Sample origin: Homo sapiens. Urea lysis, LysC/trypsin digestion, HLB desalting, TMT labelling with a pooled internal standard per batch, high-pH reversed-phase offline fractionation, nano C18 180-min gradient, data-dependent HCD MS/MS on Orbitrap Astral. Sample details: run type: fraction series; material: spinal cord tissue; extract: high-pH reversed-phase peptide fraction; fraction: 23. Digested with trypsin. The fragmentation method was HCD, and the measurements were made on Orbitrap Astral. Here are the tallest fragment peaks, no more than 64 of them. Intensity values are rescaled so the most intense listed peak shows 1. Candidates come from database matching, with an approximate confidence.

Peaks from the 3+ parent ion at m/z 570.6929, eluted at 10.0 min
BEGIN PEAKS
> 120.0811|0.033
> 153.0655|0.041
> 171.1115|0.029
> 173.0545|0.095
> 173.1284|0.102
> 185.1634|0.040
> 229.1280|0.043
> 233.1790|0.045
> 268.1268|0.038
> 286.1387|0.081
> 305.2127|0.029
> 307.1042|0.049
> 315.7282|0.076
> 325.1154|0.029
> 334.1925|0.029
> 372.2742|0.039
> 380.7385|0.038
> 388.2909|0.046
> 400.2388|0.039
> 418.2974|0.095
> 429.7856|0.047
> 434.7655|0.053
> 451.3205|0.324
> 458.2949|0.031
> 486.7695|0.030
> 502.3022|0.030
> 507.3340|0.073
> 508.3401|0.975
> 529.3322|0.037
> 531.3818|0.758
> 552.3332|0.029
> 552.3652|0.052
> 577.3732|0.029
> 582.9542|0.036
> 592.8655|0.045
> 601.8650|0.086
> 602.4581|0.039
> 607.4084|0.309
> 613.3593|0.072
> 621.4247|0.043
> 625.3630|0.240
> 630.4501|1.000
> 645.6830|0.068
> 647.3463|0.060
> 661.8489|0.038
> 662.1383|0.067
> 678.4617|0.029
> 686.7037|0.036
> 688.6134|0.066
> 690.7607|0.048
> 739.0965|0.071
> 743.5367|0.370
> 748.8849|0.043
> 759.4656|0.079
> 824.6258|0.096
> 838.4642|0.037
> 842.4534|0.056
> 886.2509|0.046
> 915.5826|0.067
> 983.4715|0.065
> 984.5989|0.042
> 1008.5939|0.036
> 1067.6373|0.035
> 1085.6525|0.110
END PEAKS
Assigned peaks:
171.1115,int IG
173.0545,int GD
286.1387,int IGD
305.2127,tag ion
418.2974,b1
451.3205,y1
508.3401,y2
531.3818,b2
602.4581,a3
607.4084,y3
630.4501,b3
743.5367,b4
915.5826,b6
984.5989,b7-H2O
1085.6525,b8-H2O
Matches:
- (+304.21)-LIVIGDSTVGK(+304.21) (very strong)
Modified residues: a TMTpro tag on the N-terminus and a TMTpro tag on K11
Elemental formula: C65[13C]14H138N14[15N]4O22
Calculated mass: 1709.0584 Da
Precursor error: -0.9 ppm
Matched intensity: 63%
Bond coverage: 8 of 10
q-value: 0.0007
Neutral mass: 1709.057 Da
Residues the ladder does not order: G5-D6, S7-T8